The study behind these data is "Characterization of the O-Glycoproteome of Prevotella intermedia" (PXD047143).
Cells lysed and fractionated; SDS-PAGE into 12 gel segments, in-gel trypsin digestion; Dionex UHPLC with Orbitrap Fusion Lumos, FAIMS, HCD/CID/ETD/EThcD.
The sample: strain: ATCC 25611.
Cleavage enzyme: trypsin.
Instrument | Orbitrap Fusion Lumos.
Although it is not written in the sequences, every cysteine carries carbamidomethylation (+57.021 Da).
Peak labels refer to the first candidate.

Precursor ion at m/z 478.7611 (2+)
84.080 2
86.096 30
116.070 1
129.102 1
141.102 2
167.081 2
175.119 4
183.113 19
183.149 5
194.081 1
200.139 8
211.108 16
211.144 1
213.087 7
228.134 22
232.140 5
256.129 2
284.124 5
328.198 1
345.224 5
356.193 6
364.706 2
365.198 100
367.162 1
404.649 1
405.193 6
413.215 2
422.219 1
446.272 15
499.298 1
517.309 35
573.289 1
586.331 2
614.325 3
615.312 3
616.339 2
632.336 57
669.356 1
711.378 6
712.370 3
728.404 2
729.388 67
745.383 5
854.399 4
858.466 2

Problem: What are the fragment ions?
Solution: y1 +R = 175.119, y2 +G = 232.140, y3 +L = 345.224, y4 +T = 446.272, y5 +A = 517.309, y6 +N[+0.9840] = 632.336, y7 +P = 729.388, y7(2+) = 365.198, y8(2+) +N = 422.219, b2 +LN = 228.134, y3-NH3 = 328.198, y5-H2O = 499.298, y6-H2O = 614.325, y6-NH3 = 615.312, y7-H2O = 711.378, y7-H2O(2+) = 356.193, y8-H2O(2+) = 413.215, b2-NH3 = 211.108, a2 = 200.139, int(PN[+0.9840]) = 213.087, int(PN[+0.9840]A) = 284.124, immonium L/I = 86.096

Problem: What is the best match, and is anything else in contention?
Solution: LNPN[+0.9840]ATLGR - 99%